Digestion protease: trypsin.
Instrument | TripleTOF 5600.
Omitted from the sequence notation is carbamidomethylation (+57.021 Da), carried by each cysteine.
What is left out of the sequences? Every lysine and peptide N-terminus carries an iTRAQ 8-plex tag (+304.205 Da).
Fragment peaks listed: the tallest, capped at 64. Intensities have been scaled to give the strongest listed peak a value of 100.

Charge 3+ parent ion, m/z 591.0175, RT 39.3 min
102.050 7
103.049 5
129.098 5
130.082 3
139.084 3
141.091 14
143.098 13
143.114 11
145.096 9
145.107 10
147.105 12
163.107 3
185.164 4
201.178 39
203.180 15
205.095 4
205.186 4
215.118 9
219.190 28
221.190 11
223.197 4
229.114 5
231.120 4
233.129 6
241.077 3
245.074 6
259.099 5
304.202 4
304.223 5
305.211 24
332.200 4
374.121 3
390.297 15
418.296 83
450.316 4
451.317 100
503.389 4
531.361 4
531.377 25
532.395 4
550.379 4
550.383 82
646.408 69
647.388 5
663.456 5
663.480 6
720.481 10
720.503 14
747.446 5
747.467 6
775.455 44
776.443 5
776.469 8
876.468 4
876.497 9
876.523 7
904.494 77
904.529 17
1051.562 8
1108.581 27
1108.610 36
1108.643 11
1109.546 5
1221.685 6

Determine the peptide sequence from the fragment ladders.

At charge 3+, a precursor m/z of 591.0175 gives a neutral mass of 1770.031 Da.

y series (read from the C-terminus; start 19.018, water plus a proton):
y1 451.317: +432.299 = K(+304.21)
y2 550.383: +99.066 = V
y3 663.480: +113.097 = L/I
y4 720.503: +57.023 = G
What remains between the final y ion and the whole peptide (MH+)? 1050.53 = a gap, not read here

b series (read from the N-terminus; start 1.007, a proton):
b1 418.296: +417.289 = L/I with the terminal +304.21
b2 531.377: +113.081 = L/I
b3 646.408: +115.031 = D
b4 775.455: +129.047 = E
b5 904.494: +129.039 = E
b6 1051.562: +147.068 = F
b7 1108.581: +57.019 = G
From the end of the b ladder to the whole peptide (MH+, less water): 644.45 = a gap, not read here

The assignment is ILDEEFGIVK, and calculation gives its mass as 1770.039 Da. The steps do not tell L from I, so the letters chosen there are not shown by the ladders.

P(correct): 0.99
Peaks accounted for:
whole tag: 305.211
int. DEE: 374.121
a1: 390.297
b1: 418.296
y1: 451.317
a2: 503.389
b2: 531.377
y2: 550.383
b3: 646.408
y3: 663.480
y4: 720.503
b4: 775.455
a5: 876.497
b5: 904.494
b6: 1051.562
b7: 1108.581
y7-NH3: 1108.610
b8: 1221.685